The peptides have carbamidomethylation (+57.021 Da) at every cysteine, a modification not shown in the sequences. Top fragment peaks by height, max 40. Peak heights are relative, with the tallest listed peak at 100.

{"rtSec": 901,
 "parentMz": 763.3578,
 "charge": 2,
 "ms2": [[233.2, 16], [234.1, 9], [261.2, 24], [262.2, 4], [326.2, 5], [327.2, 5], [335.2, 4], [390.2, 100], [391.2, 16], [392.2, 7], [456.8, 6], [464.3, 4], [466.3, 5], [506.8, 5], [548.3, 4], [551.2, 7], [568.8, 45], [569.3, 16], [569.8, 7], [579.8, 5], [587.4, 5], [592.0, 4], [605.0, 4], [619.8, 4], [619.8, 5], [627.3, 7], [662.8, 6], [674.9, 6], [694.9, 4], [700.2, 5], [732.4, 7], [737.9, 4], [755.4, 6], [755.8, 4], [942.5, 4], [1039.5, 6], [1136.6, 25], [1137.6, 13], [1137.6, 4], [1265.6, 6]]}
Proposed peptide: M(+15.99)LEPPDLSYETSK 99%
Mods: oxidation on M1; Calculated mass: 1524.7018 Da; From protein: Pyruvate dehydrogenase E1 component subunit alpha, mitochondrial (PDA1, P16387); Organism: Saccharomyces cerevisiae; Observed mass: 1524.701 Da; Stretches of unproven order: M1-L2, D6-S8, S12-K13
Annotated peaks: a2 = 233.2, y2 = 234.1, b2 = 261.2, y3 = 335.2, b3 = 390.2, b3 isotope = 391.2, y4 = 464.3, y10++ = 568.8, y5 = 627.3, y8 = 942.5, y9 = 1039.5, y10 = 1136.6, y10 isotope = 1137.6, y11 = 1265.6

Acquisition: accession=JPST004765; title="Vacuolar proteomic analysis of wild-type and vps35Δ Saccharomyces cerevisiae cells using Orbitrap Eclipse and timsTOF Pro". The biological material was derived from Saccharomyces cerevisiae. The sample: strain: BY4741; material: isolated vacuoles; genotype: wild type; time: stationary phase. Proteins were cut into peptides with trypsin. Low-resolution MS/MS; allow 0.5 m/z on fragment masses.